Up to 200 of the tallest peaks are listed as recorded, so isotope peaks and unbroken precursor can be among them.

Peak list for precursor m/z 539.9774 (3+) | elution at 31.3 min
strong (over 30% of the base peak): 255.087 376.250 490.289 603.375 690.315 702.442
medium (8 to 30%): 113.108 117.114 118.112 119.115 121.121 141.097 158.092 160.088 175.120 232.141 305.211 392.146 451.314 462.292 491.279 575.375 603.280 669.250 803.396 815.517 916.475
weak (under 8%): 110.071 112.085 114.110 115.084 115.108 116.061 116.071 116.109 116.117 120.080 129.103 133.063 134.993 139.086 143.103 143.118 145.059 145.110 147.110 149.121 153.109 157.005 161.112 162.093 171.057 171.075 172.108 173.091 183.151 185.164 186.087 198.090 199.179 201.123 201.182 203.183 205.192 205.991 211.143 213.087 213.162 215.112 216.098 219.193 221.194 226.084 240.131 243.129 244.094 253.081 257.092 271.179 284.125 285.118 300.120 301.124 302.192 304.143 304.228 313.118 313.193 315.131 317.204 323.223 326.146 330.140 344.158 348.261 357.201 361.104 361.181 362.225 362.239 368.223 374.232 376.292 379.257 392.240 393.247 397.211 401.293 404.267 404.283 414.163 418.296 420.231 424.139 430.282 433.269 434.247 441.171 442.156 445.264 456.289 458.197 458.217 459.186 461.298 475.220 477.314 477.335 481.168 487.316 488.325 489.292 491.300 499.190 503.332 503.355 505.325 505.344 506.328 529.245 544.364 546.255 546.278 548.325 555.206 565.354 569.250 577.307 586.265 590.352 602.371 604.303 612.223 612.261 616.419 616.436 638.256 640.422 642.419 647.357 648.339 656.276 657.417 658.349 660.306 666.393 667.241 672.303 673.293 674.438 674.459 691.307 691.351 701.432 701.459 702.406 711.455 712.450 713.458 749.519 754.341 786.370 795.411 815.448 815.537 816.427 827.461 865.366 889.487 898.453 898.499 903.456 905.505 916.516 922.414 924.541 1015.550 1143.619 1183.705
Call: (+304.21)-ANLVLLSGANEGR, probability 99%
Modified residues: an iTRAQ 8-plex tag on the N-terminus | Calculated monoisotopic mass: 1616.9153 Da | Mass error: -3.0 ppm | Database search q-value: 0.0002 | Source protein: Nardilysin (Nrdc, Q8BHG1) | Protein positions: 618-630 | Taxon: Mus musculus
Assigned peaks:
175.120 → y1
232.141 → y2
361.181 → y3
475.220 → y4
546.255 → y5
603.280 → y6
690.315 → y7
803.396 → y8
916.475 → y9
1015.550 → y10
376.250 → b1
490.289 → b2
603.375 → b3
702.442 → b4
815.537 → b5
158.092 → y1-17
215.112 → y2-17
344.158 → y3-17
458.197 → y4-17
586.265 → y6-17
672.303 → y7-18
673.293 → y7-17
786.370 → y8-17
898.453 → y9-18
462.292 → a2
575.375 → a3
145.059 → int SG
186.087 → int AN
201.123 → int LS
216.098 → int SGA
226.084 → int NE-18
244.094 → int NE
315.131 → int ANE
330.140 → int SGAN
305.211 → tag ion
113.108 → reporter
114.110 → reporter
115.108 → reporter
116.109 → reporter
116.117 → reporter
117.114 → reporter
118.112 → reporter
119.115 → reporter
121.121 → reporter

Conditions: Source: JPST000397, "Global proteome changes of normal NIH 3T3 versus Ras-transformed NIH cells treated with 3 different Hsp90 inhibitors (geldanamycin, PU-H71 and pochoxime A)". This one is from Mus musculus. Sample details: material: cultured fibroblast cells; time: 24 h treatment; medium: DMEM with 10% fetal bovine serum; mixed in run: normal NIH-3T3 and Ras-transformed NIH-3T3 cells treated with vehicle (DMSO), geldanamycin, PU-H71 or pochoxime A. Proteolysis: trypsin. Acquisition was done on TripleTOF 5600.